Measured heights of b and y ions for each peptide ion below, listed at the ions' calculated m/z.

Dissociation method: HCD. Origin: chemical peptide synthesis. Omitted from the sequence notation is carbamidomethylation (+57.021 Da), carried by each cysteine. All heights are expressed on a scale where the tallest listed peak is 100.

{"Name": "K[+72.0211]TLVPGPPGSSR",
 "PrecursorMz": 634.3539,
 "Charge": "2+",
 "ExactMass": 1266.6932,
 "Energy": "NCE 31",
 "peaks": [[175.119, 10, "y1+"], [262.151, 1, "y2+"], [300.659, 3, "y6++"], [302.171, 18, "b2+"], [377.696, 6, "y8++"], [406.204, 1, "y4+"], [415.255, 35, "b3+"], [503.257, 3, "y5+"], [514.324, 7, "b4+"], [611.376, 1, "b5+"], [657.331, 5, "y7+"], [754.384, 100, "y8+"], [765.451, 1, "b7+"], [853.453, 10, "y9+"], [966.537, 8, "y10+"], [1067.584, 4, "y11+"]]}

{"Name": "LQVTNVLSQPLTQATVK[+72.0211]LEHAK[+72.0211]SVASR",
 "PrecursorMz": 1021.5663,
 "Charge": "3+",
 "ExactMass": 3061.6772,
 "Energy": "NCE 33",
 "peaks": [[175.119, 11, "y1+"], [242.150, 100, "b2+"], [262.151, 7, "y2+"], [333.188, 17, "y3+"], [341.218, 24, "b3+"], [432.257, 7, "y4+"], [442.266, 7, "b4+"], [464.254, 3, "y8++"], [519.289, 23, "y5+"], [556.309, 11, "b5+"], [655.377, 20, "b6+"], [685.375, 5, "y11++"], [719.405, 21, "y6+"], [734.910, 3, "y12++"], [768.461, 4, "b7+"], [785.433, 5, "y13++"], [790.442, 29, "y7+"], [820.952, 7, "y14++"], [855.493, 1, "b8+"], [884.981, 5, "y15++"], [927.501, 48, "y8+"], [935.505, 20, "y16++"], [983.552, 1, "b9+"], [992.047, 5, "y17++"], [1040.573, 80, "y18++"], [1056.543, 44, "y9+"], [1104.603, 3, "y19++"], [1148.119, 20, "y20++"], [1169.627, 46, "y10+"], [1204.661, 15, "y21++"], [1254.195, 3, "y22++"], [1272.705, 1, "b22++"], [1311.216, 3, "y23++"], [1361.740, 7, "y24++"], [1369.743, 62, "y11+"], [1468.812, 24, "y12+"], [1569.859, 36, "y13+"], [1640.897, 29, "y14+"], [1768.955, 15, "y15+"], [1870.003, 12, "y16+"], [1983.087, 2, "y17+"]]}

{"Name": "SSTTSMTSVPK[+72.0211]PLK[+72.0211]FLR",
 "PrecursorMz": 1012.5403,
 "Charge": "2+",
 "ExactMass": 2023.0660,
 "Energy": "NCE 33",
 "peaks": [[175.071, 2, "b2+"], [175.119, 18, "y1+"], [288.203, 7, "y2+"], [435.271, 3, "y3+"], [635.388, 2, "y4+"], [715.424, 2, "y11++"], [845.524, 12, "y6+"], [1045.641, 3, "y7+"], [1142.693, 100, "y8+"], [1241.762, 12, "y9+"], [1328.794, 15, "y10+"], [1429.841, 15, "y11+"], [1560.882, 6, "y12+"], [1647.914, 3, "y13+"]]}

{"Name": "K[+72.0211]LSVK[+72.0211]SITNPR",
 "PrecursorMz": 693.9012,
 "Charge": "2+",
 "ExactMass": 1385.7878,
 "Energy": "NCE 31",
 "peaks": [[175.119, 39, "y1+"], [272.172, 11, "y2+"], [314.207, 37, "b2+"], [401.239, 31, "b3+"], [487.262, 19, "y4+"], [500.308, 10, "b4+"], [600.346, 6, "y5+"], [687.378, 20, "y6+"], [887.495, 22, "y7+"], [986.563, 9, "y8+"], [1073.595, 100, "y9+"], [1186.679, 14, "y10+"]]}

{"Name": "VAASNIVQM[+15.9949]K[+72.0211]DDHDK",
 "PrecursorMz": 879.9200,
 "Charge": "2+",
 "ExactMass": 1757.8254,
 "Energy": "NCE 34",
 "peaks": [[147.113, 12, "y1+"], [171.113, 96, "b2+"], [242.150, 42, "b3+"], [262.140, 26, "y2+"], [329.182, 13, "b4+"], [399.199, 64, "y3+"], [443.225, 27, "b5+"], [514.226, 41, "y4+"], [556.309, 49, "b6+"], [629.253, 34, "y5+"], [829.369, 70, "y6+"], [976.404, 43, "y7+"], [1104.463, 44, "y8+"], [1203.531, 100, "y9+"], [1316.615, 24, "y10+"]]}

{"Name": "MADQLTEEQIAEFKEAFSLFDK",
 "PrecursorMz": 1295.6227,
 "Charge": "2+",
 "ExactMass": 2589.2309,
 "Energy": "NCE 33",
 "peaks": [[147.113, 22, "y1+"], [262.140, 50, "y2+"], [409.208, 79, "y3+"], [522.292, 39, "y4+"], [609.324, 100, "y5+"], [660.302, 2, "b6+"], [756.393, 62, "y6+"], [827.430, 64, "y7+"], [956.472, 60, "y8+"]]}

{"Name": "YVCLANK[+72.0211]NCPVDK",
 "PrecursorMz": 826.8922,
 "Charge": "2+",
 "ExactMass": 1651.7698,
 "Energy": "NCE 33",
 "peaks": [[147.113, 100, "y1+"], [262.140, 29, "y2+"], [263.139, 36, "b2+"], [458.261, 39, "y4+"], [1506.672, 24, "b12+"]]}

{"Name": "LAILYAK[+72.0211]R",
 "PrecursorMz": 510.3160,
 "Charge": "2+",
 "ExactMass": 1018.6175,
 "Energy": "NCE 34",
 "peaks": [[175.119, 19, "y1+"], [185.128, 41, "b2+"], [298.213, 22, "b3+"], [305.171, 1, "y4++"], [361.713, 1, "y5++"], [375.235, 5, "y2+"], [411.297, 1, "b4+"], [446.272, 22, "y3+"], [609.336, 100, "y4+"], [722.420, 89, "y5+"], [835.504, 43, "y6+"], [906.541, 21, "y7+"]]}

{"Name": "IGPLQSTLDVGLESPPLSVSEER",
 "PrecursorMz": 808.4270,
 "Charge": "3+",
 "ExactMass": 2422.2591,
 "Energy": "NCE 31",
 "peaks": [[171.113, 12, "b2+"], [175.119, 22, "y1+"], [268.166, 17, "b3+"], [304.162, 14, "y2+"], [381.250, 3, "b4+"], [433.204, 6, "y3+"], [458.740, 3, "y8++"], [507.267, 100, "y9++"], [520.236, 15, "y4+"], [596.340, 2, "b6+"], [619.305, 3, "y5+"], [671.846, 1, "y12++"], [706.337, 14, "y6+"], [807.404, 2, "y15++"], [810.472, 3, "b8+"], [819.421, 10, "y7+"], [916.473, 44, "y8+"], [925.499, 2, "b9+"], [1013.526, 74, "y9+"], [1024.567, 6, "b10+"], [1081.589, 20, "b11+"], [1100.558, 23, "y10+"], [1194.673, 12, "b12+"], [1229.601, 14, "y11+"], [1323.715, 4, "b13+"]]}

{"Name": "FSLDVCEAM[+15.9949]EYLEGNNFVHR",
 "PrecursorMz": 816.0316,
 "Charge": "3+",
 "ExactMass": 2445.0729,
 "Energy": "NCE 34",
 "peaks": [[175.119, 100, "y1+"], [235.108, 29, "b2+"], [312.178, 22, "y2+"], [463.219, 26, "b4+"], [786.401, 18, "y6+"], [843.422, 47, "y7+"], [972.465, 57, "y8+"], [1085.549, 49, "y9+"], [1248.612, 24, "y10+"], [1377.655, 14, "y11+"]]}

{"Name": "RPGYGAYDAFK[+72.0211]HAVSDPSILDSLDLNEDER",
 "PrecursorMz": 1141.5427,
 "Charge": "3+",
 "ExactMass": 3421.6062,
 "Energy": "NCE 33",
 "peaks": [[175.119, 43, "y1+"], [304.162, 61, "y2+"], [419.188, 15, "y3+"], [603.268, 13, "y10++"], [649.812, 16, "b11++"], [718.341, 44, "b12++"], [753.860, 72, "b13++"], [775.358, 50, "y6+"], [803.394, 23, "b14++"], [880.395, 34, "b8+"], [890.385, 20, "y7+"], [904.424, 25, "b16++"], [951.432, 23, "b9+"], [1090.501, 57, "y9+"], [1098.500, 51, "b10+"], [1298.616, 100, "b11+"], [1318.612, 25, "y11+"], [1431.696, 11, "y12+"], [1615.781, 90, "y14+"], [1817.840, 15, "y16+"]]}

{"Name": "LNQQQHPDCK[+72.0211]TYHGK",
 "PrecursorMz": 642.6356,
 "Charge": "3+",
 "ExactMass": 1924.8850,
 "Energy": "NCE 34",
 "peaks": [[147.113, 7, "y1+"], [204.134, 71, "y2+"], [228.134, 84, "b2+"], [341.193, 100, "y3+"], [356.193, 19, "b3+"], [504.257, 34, "y4+"], [605.304, 36, "y5+"], [805.420, 21, "y6+"]]}

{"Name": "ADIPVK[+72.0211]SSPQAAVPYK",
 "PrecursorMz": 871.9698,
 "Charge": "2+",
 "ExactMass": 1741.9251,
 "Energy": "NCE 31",
 "peaks": [[147.113, 14, "y1+"], [187.071, 5, "b2+"], [300.155, 8, "b3+"], [310.176, 16, "y2+"], [397.208, 7, "b4+"], [407.229, 100, "y3+"], [437.245, 1, "y8++"], [496.277, 2, "b5+"], [506.297, 12, "y4+"], [577.334, 7, "y5+"], [624.335, 7, "y11++"], [648.372, 3, "y6+"], [673.869, 1, "y12++"], [696.393, 5, "b6+"], [722.396, 27, "y13++"], [778.938, 5, "y14++"], [783.425, 1, "b7+"], [870.457, 1, "b8+"], [873.483, 50, "y8+"], [960.515, 17, "y9+"], [1047.547, 32, "y10+"], [1095.568, 1, "b10+"], [1166.605, 1, "b11+"], [1237.642, 1, "b12+"], [1247.663, 25, "y11+"], [1336.711, 1, "b13+"], [1346.731, 5, "y12+"], [1443.784, 7, "y13+"]]}